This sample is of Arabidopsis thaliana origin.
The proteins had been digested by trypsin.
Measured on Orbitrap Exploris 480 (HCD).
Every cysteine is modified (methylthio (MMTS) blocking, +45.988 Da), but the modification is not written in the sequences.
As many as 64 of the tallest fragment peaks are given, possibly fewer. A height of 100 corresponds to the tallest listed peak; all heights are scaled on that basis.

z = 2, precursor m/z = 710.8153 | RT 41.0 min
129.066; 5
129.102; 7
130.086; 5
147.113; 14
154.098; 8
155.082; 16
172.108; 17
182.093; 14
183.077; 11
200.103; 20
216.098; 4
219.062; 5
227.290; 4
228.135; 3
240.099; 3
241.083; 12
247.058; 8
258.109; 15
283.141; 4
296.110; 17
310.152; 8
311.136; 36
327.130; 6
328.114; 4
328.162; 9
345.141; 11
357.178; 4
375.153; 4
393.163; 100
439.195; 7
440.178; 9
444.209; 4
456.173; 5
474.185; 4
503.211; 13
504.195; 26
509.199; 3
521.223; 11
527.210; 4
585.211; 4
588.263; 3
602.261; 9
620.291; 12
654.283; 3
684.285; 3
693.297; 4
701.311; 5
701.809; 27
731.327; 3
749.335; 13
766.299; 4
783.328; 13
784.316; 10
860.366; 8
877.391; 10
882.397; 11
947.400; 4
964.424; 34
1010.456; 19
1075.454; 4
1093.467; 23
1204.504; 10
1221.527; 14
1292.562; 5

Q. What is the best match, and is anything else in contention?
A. QAQESQEVQPCK
Certainty: 0.99

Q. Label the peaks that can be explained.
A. 147.113 y1, 296.110 y2, 393.163 y3, 521.223 y4, 620.291 y5, 749.335 y6, 877.391 y7, 964.424 y8, 1093.467 y9, 1221.527 y10, 1292.562 y11, 200.103 b2, 328.162 b3, 129.102 y1-H2O, 130.086 y1-NH3, 375.153 y3-H2O, 503.211 y4-H2O, 504.195 y4-NH3, 731.327 y6-H2O, 860.366 y7-NH3, 947.400 y8-NH3, 1075.454 y9-H2O, 1204.504 y10-NH3, 602.261 y10-H2O++, 182.093 b2-H2O, 183.077 b2-NH3, 310.152 b3-H2O, 311.136 b3-NH3, 440.178 b4-NH3, 527.210 b5-NH3, 654.283 b6-H2O, 783.328 b7-H2O, 784.316 b7-NH3, 882.397 b8-H2O, 1010.456 b9-H2O, 172.108 a2, 701.809 precursor-H2O++, 216.098 internal SQ, 219.062 internal PC-CO, 228.135 internal VQ, 240.099 internal QE-H2O, 247.058 internal PC, 258.109 internal QE, 327.130 internal QES-H2O, 345.141 internal QES, 357.178 internal QEV, 444.209 internal SQEV, 474.185 internal ESQE